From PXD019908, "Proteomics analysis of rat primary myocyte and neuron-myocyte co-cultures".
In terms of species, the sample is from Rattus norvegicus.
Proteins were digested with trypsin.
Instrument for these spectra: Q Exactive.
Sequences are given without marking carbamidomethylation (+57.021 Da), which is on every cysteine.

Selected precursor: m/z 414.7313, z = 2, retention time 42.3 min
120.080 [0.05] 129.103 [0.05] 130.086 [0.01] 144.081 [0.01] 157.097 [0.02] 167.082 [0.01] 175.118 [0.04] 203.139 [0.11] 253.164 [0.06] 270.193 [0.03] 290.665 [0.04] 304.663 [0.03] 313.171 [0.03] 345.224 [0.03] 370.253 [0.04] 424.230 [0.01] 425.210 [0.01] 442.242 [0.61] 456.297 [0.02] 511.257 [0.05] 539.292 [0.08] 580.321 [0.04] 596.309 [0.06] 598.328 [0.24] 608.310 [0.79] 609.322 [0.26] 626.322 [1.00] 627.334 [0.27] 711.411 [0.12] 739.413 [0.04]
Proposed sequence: LRGDPSIA, probability 99%
Cleavages seen: 5 of 7
From protein: Hexokinase-1 (Hk1, P05708)
Location: 911-918
Observed mass: 827.448 Da
Residues whose order the peaks leave open: L1-R2, G3-D4
Fragment ions: 626.322 (b6), 608.310 (b6-H2O), 442.242 (b4), 598.328 (a6), 711.411 (a7), 203.139 (y2), 539.292 (b5), 253.164 (b2-NH3), 739.413 (b7), 270.193 (b2), 304.663 (b6-H2O++), 424.230 (b4-H2O), 425.210 (b4-NH3)